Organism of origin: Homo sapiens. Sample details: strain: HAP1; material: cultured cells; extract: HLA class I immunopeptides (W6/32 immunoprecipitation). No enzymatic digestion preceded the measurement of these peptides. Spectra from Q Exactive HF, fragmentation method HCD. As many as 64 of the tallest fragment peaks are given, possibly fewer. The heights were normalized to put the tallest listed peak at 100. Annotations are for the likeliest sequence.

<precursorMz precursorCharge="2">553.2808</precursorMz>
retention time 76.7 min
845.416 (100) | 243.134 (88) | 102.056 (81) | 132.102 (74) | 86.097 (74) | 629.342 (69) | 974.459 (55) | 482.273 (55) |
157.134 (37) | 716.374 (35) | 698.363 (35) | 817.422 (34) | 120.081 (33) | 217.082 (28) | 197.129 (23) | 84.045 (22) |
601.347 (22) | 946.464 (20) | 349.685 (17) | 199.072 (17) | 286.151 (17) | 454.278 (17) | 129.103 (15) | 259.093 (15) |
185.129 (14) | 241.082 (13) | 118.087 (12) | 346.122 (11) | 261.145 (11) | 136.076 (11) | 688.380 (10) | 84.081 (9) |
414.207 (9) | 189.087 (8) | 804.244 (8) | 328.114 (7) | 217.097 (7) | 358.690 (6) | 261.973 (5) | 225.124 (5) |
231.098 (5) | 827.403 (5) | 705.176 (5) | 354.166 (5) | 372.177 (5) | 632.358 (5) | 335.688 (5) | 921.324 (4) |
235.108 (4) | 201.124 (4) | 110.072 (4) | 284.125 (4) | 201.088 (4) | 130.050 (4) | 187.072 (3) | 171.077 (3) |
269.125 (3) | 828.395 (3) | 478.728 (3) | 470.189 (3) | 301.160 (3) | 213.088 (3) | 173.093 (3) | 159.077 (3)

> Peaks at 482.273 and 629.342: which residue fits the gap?
Observed difference: 147.069. Matching residue: phenylalanine (F). Residue mass: 147.068.

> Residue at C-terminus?
Leucine or isoleucine (L/I)

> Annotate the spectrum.
y1 +L at 132.10, y2 +E at 261.15, b2 +RE at 286.15, b4 +PV at 482.27, b5 +F at 629.34, b6 +S at 716.37, b6^2 at 358.69, b7 +E at 845.42, b8 +E at 974.46, y2-H2O at 243.13, y3-H2O at 372.18, b2-NH3 at 269.13, b6-H2O at 698.36, b6-H2O^2 at 349.69, b7-H2O at 827.40, b7-NH3 at 828.40, b7-H2O^2 at 414.21, b8-H2O^2 at 478.73, a4 at 454.28, a5 at 601.35, a6 at 688.38, a7 at 817.42, a8 at 946.46, internal SE-CO at 189.09, internal PV at 197.13, internal SE-H2O at 199.07, internal SE at 217.08, internal FS-H2O at 217.10, internal EE-CO at 231.10, internal FS at 235.11, internal EE-H2O at 241.08, internal EE at 259.09, internal SEE-H2O at 328.11, internal SEE at 346.12, immonium E-H2O at 84.05, immonium L/I at 86.10, immonium E at 102.06, immonium F at 120.08

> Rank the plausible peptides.
REPVFSEEL (confidence 99%)

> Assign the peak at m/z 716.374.
The m/z 716.374 peak is b6, meaning the first 6 residues (REPVFS), charge 1+.